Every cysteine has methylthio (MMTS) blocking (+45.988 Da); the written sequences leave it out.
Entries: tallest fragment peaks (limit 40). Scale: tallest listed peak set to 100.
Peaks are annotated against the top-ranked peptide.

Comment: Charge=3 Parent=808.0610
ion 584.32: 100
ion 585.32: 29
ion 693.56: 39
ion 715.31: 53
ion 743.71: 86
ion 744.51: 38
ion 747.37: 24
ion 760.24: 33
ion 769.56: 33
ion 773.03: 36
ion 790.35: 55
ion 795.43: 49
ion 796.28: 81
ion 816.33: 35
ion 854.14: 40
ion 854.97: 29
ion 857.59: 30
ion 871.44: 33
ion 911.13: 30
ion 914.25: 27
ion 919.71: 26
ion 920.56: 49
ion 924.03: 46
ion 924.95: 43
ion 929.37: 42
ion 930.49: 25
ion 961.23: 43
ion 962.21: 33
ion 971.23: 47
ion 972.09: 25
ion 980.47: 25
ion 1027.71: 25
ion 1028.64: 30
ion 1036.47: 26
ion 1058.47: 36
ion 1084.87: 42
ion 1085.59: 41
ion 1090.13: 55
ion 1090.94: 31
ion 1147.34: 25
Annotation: 584.32 [y5]; 715.31 [y6]; 816.33 [y7]; 929.37 [y8]; 1058.47 [y9]; 693.56 [y12++]; 980.47 [b8]; 747.37 [b13++]; 919.71 [b16++]; 1090.13 [b19++]; 585.32 [y5 M+1]; 930.49 [y8 M+1]
Best match: FAKDDFQQGVDIEITMPQDPK
Probability correct: 0.90
Theoretical neutral mass: 2421.1522 Da
Intensity explained: 31%
Bonds covered: 8 of 20
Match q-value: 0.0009
Precursor neutral mass: 2421.161 Da

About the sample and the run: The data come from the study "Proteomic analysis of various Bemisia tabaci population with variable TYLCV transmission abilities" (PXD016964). Organism: Bemisia tabaci. Experimental condition: material: whole adult insects; medium: cotton seedlings. Protease: trypsin. Acquisition instrument: LTQ Orbitrap Velos. Fragments were measured at unit resolution, so match them within 0.5 m/z.